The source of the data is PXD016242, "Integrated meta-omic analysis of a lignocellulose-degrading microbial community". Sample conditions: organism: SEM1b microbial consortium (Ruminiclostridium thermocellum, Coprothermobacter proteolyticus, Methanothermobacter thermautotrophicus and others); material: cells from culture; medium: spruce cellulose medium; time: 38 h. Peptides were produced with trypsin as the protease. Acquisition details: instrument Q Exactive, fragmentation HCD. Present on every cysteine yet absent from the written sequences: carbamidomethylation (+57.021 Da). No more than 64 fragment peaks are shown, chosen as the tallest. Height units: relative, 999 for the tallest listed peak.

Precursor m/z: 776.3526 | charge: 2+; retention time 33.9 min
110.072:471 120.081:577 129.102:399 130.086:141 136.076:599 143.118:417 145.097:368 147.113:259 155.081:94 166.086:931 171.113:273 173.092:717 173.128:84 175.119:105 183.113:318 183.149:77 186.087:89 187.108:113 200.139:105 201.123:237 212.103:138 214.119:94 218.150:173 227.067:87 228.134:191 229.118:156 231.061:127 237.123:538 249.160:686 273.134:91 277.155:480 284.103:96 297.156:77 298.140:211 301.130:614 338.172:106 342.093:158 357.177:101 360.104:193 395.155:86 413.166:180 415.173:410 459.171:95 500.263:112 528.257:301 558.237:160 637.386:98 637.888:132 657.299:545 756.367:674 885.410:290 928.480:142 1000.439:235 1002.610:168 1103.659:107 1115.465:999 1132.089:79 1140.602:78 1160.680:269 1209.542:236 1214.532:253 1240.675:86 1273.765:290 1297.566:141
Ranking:
1. YHNIEVEDDVTAF (very strong)
Matched intensity: 65% | Bond coverage: 11 of 12 | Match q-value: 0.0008 | Observed mass: 1550.691 Da | Cleavage: one end was not made by the enzyme
Fragment ions:
b9	1115.465
y1	166.086
int. TA	173.092
b6	756.367
b2	301.130
immonium Y	136.076
immonium F	120.081
b5	657.299
y2	237.123
immonium H	110.072
b3	415.173
int. TA-CO	145.097
int. VT-H2O	183.113
b4	528.257
b7	885.410
b10	1214.532
int. VT	201.123
b8	1000.439
int. EDD	360.104
int. NI	228.134
b9^2	558.237
int. EDD-H2O	342.093
int. EV	229.118
b11-H2O	1297.566
int. DD	231.061
a4	500.263
y3	338.172
int. NI-CO	200.139
int. NIE	357.177
int. VEDD	459.171
int. TA-H2O	155.081
a2	273.134
int. VT-CO	173.128